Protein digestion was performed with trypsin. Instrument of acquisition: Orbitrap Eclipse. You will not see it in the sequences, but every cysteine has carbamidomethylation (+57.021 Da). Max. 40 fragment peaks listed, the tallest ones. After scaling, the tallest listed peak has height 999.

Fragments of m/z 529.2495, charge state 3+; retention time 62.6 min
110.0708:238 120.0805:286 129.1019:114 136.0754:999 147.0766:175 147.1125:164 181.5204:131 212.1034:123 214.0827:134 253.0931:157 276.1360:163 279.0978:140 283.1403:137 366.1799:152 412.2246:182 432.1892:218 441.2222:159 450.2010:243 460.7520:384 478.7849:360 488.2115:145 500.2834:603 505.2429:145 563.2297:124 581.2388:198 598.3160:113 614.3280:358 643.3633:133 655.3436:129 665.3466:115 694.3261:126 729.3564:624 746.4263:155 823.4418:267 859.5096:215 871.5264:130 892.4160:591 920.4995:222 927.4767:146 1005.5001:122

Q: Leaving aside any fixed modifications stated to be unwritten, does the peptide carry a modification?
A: No, there is none to report.

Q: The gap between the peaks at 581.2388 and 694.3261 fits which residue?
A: Taking the difference yields 113.0873, in agreement with leucine or isoleucine (L/I), residue mass 113.0841.

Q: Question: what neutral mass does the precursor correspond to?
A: Computed: 1584.727 Da. Method: (m/z − 1.00728) × 3.

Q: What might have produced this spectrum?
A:
1) SSGFAMIYDNPNAAK (99%)

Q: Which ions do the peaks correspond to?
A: {"imm Y": 136.0754, "y7": 729.3564, "y5": 500.2834, "y8": 892.4160, "y6": 614.3280, "imm F": 120.0805, "b5": 450.2010, "b5-18": 432.1892, "b6": 581.2388, "a2": 147.0766, "y1": 147.1125, "internal-GFA": 276.1360, "internal-YD": 279.0978, "internal-PNA": 283.1403, "b3-18": 214.0827, "b7": 694.3261, "b6-18": 563.2297, "internal-NP": 212.1034, "y9": 1005.5001, "y1-18": 129.1019}

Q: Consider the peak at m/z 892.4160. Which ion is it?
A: The ion at m/z 892.4160 is y8, corresponding to the last 8 residues (YDNPNAAK), charge 1+.

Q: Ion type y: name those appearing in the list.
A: y1, y5, y6, y7, y8 and y9.

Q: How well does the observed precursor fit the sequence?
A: Compared with the calculated m/z (529.2487), the error amounts to +1.5 ppm.

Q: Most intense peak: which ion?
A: For m/z 136.0754, the assignment is imm Y: the immonium ion of tyrosine.